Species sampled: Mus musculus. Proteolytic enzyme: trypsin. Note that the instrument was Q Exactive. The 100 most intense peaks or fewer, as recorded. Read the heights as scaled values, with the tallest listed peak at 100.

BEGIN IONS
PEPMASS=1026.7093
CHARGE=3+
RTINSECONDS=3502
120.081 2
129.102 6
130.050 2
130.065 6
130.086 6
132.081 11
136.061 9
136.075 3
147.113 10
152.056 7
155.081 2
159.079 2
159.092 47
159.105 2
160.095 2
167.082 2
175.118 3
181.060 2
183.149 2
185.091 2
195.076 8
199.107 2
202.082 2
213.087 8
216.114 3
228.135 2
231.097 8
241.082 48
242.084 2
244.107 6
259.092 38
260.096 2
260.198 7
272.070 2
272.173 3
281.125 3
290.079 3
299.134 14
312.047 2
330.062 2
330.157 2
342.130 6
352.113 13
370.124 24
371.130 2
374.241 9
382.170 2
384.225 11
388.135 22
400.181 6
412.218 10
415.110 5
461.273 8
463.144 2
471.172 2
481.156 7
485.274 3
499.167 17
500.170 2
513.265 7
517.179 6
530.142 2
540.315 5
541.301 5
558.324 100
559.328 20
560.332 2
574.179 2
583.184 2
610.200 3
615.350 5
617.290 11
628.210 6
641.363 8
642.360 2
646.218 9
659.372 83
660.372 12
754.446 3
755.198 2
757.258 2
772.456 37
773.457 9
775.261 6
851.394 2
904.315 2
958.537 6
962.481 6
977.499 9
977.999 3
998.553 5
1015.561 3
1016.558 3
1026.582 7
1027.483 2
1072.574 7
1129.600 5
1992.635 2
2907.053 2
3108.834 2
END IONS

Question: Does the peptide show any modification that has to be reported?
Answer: Yes; carbamidomethylation on C9 and phosphorylation on S12.

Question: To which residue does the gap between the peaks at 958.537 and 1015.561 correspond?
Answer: The observed gap, 57.024, agrees with the residue mass of glycine (G), 57.021.

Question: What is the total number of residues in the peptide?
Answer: 26 residues.

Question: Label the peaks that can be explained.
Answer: y5 558.32, y6 659.37, b2-H2O 241.08, immonium W 159.09, b2 259.09, y7 772.46, b3-H2O 370.12, b3 388.14, y5+i 559.33, b4-H2O 499.17, int PSN 299.13, y6+i 660.37, y1 147.11, int PSNI 412.22, b5 646.22, y7+i 773.46, y3 374.24, y4 461.27, y6-H2O 641.36, a2 231.10, y10 1072.57, y2 260.20, b4 517.18, int GW 244.11, int TPSN 400.18, y1-H2O 129.10, y8 958.54, y1-NH3 130.09, b5-H2O 628.21, b6 775.26, y5-NH3 541.30, y11 1129.60, y5-H2O 540.32, y7-H2O 754.45, int EC[Carbamidomethyl] 290.08, int PSN-H2O 281.13, y9+i 1016.56, y9 1015.56, int GW-CO 216.11, int PS-H2O 167.08, immonium W+i 160.10, b6-H2O 757.26, int SN 202.08, int NI 228.14, b4-H2O+i 500.17, b7 904.32, b2-H2O+i 242.08, y5+2i 560.33, b2+i 260.10, int PS 185.09, int EC[Carbamidomethyl]-H2O 272.07, int TP 199.11, b3-H2O+i 371.13

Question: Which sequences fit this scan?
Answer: EEEEEEEEC[Carbamidomethyl]EDS[Phospho]DDDGGGWITPSNIK
Probability correct: 0.99

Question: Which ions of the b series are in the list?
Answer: b2, b3, b4, b5, b6 and b7.

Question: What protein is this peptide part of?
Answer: RNA-binding protein NOB1 (Nob1, Q8BW10), residues 181 to 206.

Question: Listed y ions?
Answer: y1, y2, y3, y4, y5, y6, y7, y8, y9, y10 and y11.